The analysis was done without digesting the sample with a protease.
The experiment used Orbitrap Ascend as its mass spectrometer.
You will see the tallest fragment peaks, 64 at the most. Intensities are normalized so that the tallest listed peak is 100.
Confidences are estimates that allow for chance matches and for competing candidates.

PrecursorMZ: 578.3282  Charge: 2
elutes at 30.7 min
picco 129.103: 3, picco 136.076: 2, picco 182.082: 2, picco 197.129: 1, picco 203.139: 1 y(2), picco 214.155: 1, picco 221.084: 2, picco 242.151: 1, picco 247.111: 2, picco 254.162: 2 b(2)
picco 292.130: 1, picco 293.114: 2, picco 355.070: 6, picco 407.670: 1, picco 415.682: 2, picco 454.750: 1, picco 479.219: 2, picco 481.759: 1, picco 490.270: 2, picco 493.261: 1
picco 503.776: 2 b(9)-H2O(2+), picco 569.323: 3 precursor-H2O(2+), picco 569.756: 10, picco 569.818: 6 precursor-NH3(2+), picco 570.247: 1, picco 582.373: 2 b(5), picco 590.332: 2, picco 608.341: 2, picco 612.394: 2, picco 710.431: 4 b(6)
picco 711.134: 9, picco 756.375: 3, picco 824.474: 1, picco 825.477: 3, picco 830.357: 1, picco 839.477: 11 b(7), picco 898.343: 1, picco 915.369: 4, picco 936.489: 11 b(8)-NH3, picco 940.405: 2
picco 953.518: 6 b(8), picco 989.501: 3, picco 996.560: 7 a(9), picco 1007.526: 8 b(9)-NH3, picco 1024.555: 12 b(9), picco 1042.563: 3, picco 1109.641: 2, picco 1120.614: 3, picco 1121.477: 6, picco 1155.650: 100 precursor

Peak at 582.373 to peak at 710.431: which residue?
Taking the difference yields 128.058, in agreement with glutamine (Q), residue mass 128.059.

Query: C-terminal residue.
It is leucine or isoleucine (L/I).

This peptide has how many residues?
Length: 10 residues.

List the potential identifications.
RPSKIQENAL (prob. 99%)

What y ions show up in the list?
y2.

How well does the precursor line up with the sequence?
Compared with the calculated m/z (578.3277), the error amounts to +0.9 ppm.

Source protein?
ATP-dependent RNA helicase DDX19A (DDX19A, Q9NUU7), residues 113 to 122 (shared; other genes: 1).